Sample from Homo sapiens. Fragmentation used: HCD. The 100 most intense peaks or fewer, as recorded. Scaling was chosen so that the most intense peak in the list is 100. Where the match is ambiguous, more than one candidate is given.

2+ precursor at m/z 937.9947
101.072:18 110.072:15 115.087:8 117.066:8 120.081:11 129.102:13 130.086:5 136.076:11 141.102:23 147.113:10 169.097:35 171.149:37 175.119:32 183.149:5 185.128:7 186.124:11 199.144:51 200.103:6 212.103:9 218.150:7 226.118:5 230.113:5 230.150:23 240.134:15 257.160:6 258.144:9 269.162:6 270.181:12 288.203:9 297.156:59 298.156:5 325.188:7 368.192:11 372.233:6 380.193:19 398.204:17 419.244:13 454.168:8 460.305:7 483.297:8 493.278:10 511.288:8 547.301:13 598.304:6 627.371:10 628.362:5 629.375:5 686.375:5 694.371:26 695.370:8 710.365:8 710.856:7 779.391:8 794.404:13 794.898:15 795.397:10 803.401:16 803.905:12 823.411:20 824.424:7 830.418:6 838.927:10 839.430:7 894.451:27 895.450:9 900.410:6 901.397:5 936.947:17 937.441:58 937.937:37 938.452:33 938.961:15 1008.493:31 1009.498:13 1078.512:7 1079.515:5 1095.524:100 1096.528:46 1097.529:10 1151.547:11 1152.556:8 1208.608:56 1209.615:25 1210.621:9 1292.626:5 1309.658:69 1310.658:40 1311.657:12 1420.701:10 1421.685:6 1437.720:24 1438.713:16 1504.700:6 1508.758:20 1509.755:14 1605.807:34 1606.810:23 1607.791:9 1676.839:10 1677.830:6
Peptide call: VVAPAQTLSNAEFQMLR
Confidence in the match: almost certain, 99%
Alternative assignments: none found
Mods: none | Formula: C82H135N23O25S | Monoisotopic mass: 1873.9720 Da | Mass error: +1.5 ppm | Species: Homo sapiens | Measured neutral mass: 1873.975 Da | Order not shown by the fragments: none
Ions assigned: 101.072 is Q immonium, 120.081 is F immonium, 141.102 is internal-AP-CO, 169.097 is internal-AP, 171.149 is a2, 175.119 is y1, 199.144 is b2, 200.103 is internal-AQ, 212.103 is internal-QT-H2O, 230.113 is internal-QT, 240.134 is internal-APA, 270.181 is b3, 288.203 is y2, 297.156 is internal-PAQ, 298.156 is internal-PAQ isotope, 368.192 is internal-APAQ, 398.204 is internal-PAQT, 419.244 is y3, 511.288 is internal-PAQTL, 547.301 is y4, 694.371 is y5, 695.370 is y5 isotope, 794.404 is y14-H2O²⁺, 794.898 is y14-NH3²⁺, 795.397 is y14-NH3²⁺ isotope, 803.401 is y14²⁺, 803.905 is y14²⁺ isotope, 823.411 is y6, 830.418 is y15-NH3²⁺, 838.927 is y15²⁺, 839.430 is y15²⁺ isotope, 894.451 is y7, 895.450 is y7 isotope, 1008.493 is y8, 1009.498 is y8 isotope, 1095.524 is y9, 1096.528 is y9 isotope, 1097.529 is y9 2nd isotope, 1208.608 is y10, 1209.615 is y10 isotope, 1210.621 is y10 2nd isotope, 1292.626 is y11-NH3, 1309.658 is y11, 1310.658 is y11 isotope, 1311.657 is y11 2nd isotope, 1420.701 is y12-NH3, 1437.720 is y12, 1438.713 is y12 isotope, 1508.758 is y13, 1509.755 is y13 isotope, 1605.807 is y14, 1606.810 is y14 isotope, 1676.839 is y15, 1677.830 is y15 isotope